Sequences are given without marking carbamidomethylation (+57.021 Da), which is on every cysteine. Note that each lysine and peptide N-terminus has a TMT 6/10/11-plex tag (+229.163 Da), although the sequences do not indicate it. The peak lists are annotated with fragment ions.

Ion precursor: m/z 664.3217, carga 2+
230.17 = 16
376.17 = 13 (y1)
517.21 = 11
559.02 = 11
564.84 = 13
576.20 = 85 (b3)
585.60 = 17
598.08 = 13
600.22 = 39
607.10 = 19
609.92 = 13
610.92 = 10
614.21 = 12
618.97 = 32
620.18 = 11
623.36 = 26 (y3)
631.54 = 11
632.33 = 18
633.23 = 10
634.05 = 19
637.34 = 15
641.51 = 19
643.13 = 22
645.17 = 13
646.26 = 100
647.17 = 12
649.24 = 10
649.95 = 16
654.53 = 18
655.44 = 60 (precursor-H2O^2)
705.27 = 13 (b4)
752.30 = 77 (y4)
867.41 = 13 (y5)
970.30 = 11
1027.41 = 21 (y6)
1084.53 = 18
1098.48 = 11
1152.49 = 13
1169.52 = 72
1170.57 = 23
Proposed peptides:
1) ACDESCK (0.99)
PTMs: only the fixed ones
Error: -1.9 ppm
Explained intensity: 32%
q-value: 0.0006
Source protein: Protein disulfide isomerase Creld2 (Creld2, Q4G063)
Residues: 195-201
Taxon: Rattus norvegicus
Precursor neutral mass: 1326.629 Da
Peptide ends: one end was not made by the enzyme
Order taken from the database: S5-C6

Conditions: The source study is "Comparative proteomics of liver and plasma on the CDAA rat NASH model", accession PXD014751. The sample material stems from Rattus norvegicus. Experimental condition: strain: Han Wistar (RjHan:WI); time: 12 weeks on diet; diet: CDAA and CSAA animals mixed in one TMT plex. Proteolysis was carried out with trypsin. Setup: Orbitrap Fusion Lumos, CID. Fragment m/z values are accurate only to about 0.5.